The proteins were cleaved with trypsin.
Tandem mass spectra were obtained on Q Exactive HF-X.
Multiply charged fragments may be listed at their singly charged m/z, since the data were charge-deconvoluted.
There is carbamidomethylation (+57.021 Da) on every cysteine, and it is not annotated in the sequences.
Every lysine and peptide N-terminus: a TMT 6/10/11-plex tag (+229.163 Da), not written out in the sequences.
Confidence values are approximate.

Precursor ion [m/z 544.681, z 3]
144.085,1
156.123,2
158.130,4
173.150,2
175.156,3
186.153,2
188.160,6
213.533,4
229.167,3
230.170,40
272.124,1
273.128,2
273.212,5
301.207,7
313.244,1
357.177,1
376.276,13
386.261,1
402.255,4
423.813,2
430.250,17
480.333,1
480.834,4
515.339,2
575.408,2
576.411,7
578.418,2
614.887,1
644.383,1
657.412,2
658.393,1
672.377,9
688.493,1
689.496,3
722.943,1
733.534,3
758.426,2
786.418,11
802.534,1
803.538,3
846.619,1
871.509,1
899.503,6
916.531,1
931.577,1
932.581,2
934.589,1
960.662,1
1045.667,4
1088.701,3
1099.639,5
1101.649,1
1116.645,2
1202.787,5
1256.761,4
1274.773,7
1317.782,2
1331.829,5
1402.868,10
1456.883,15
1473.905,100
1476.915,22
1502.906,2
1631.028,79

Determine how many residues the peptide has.
It contains 8 residues.

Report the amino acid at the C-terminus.
Lysine, K.

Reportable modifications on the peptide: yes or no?
No modifications to list.

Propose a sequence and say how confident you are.
AEIENIKK (0.99)

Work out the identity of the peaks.
230.170 [cleaved tag]; 273.212 [a1]; 301.207 [b1]; 357.177 [int IEN]; 376.276 [y1]; 402.255 [a2]; 423.813 [y3²⁺]; 430.250 [b2]; 480.834 [y4²⁺]; 515.339 [a3]; 644.383 [a4]; 657.412 [y7-H2O²⁺]; 672.377 [b4]; 733.534 [y2]; 758.426 [a5]; 786.418 [b5]; 846.619 [y3]; 871.509 [a6]; 899.503 [b6]; 960.662 [y4]; 1202.787 [y6]; 1256.761 [b7]; 1331.829 [y7]

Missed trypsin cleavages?
1 missed: after K7.

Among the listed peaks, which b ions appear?
b1, b2, b4, b5, b6 and b7.